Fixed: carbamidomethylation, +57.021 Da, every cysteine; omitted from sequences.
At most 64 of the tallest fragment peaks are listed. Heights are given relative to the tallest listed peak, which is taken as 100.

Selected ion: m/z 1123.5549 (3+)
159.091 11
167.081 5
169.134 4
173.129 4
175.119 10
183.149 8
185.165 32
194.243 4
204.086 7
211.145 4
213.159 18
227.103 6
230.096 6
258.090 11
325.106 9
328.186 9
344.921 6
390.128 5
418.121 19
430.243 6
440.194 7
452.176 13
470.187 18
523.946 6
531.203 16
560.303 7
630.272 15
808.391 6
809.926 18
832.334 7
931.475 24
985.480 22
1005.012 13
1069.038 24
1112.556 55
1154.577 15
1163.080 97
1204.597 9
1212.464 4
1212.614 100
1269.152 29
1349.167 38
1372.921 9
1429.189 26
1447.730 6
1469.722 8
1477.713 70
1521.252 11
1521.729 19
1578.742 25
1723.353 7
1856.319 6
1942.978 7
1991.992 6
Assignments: 175.119 is y1, 809.926 is y14^2, 931.475 is y16^2, 1005.012 is y17^2, 1069.038 is y18^2, 1112.556 is y19^2, 1163.080 is y20^2, 1212.614 is y21^2, 1269.152 is y22^2, 1349.167 is y23^2, 1429.189 is y24^2, 1477.713 is y25^2, 1578.742 is y27^2, 213.159 is b2, 328.186 is b3, 832.334 is b7, 1991.992 is y17-17, 1154.577 is y20-17^2, 185.165 is a2, 230.096 is internal PC-28, 258.090 is internal PC, 418.121 is internal PCC, 531.203 is internal PCCI, 630.272 is internal PCCIV, 159.091 is Imm-W
Putative peptide: LVDSPCCIVTSQFGWSANMERIMKAQALR
Estimated probability: 99%
Other candidates: none
Modifications: only the fixed ones; Calculated monoisotopic mass: 3367.6298 Da; Mass error: +3.9 ppm; Backbone bonds with an ion: 14 of 28; Neutral mass: 3367.643 Da

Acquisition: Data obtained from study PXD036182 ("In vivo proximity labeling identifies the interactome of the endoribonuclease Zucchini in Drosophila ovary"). The sample comes from Drosophila melanogaster. Experimental condition: material: ovary; extract: streptavidin-enriched biotinylated peptides. The proteins were cleaved with trypsin. Instrument: Orbitrap Eclipse (fragmentation by HCD).